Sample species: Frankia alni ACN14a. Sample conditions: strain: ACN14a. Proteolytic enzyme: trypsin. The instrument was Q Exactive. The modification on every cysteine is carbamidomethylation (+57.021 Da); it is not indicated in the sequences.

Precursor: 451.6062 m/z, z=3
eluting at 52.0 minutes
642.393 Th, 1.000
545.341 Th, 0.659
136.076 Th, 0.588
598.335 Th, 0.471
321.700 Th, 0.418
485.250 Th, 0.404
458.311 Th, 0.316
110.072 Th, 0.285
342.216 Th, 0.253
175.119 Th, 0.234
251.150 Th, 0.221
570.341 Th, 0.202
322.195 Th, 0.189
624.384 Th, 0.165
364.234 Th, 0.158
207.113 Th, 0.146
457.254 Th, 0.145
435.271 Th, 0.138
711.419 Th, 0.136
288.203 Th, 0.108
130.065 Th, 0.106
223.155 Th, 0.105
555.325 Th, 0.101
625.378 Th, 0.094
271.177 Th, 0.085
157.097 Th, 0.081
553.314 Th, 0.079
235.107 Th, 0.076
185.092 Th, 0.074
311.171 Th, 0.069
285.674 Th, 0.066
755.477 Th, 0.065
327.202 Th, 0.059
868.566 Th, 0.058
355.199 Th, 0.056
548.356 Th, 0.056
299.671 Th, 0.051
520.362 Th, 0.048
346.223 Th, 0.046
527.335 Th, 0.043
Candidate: YALHLIPSGILR
Assignment confidence: very strong
Formula: C64H105N17O15
Precursor mass error: -0.6 ppm
Explained intensity: 85%
Cleavages seen: 8 of 11
Protein match: Adenylosuccinate synthetase (purA, Q0RBA3)
Residues: 50-61
Taxon: Frankia alni
Stretches of unproven order: Y1-A2, L3-H4, G9-I10
Identified fragments:
642.393 Th, 1.000 = y_6
545.341 Th, 0.659 = y_5
136.076 Th, 0.588 = imm. Y
598.335 Th, 0.471 = b_5
321.700 Th, 0.418 = y_6(2+)
485.250 Th, 0.404 = b_4
458.311 Th, 0.316 = y_4
110.072 Th, 0.285 = imm. H
342.216 Th, 0.253 = n/a
175.119 Th, 0.234 = y_1
251.150 Th, 0.221 = internal-LH
570.341 Th, 0.202 = a_5
322.195 Th, 0.189 = n/a
624.384 Th, 0.165 = y_6-H2O
364.234 Th, 0.158 = internal-LHL
207.113 Th, 0.146 = a_2
457.254 Th, 0.145 = a_4
435.271 Th, 0.138 = internal-ALHL
711.419 Th, 0.136 = b_6
288.203 Th, 0.108 = y_2
130.065 Th, 0.106 = n/a
223.155 Th, 0.105 = internal-LH-CO
555.325 Th, 0.101 = n/a
625.378 Th, 0.094 = n/a
271.177 Th, 0.085 = y_2-NH3
157.097 Th, 0.081 = internal-PS-CO
553.314 Th, 0.079 = n/a
235.107 Th, 0.076 = b_2
185.092 Th, 0.074 = internal-PS
311.171 Th, 0.069 = n/a
285.674 Th, 0.066 = n/a
755.477 Th, 0.065 = y_7
327.202 Th, 0.059 = n/a
868.566 Th, 0.058 = y_8
355.199 Th, 0.056 = internal-IPSG
548.356 Th, 0.056 = n/a
299.671 Th, 0.051 = b_5(2+)
520.362 Th, 0.048 = n/a
346.223 Th, 0.046 = n/a
527.335 Th, 0.043 = y_5-H2O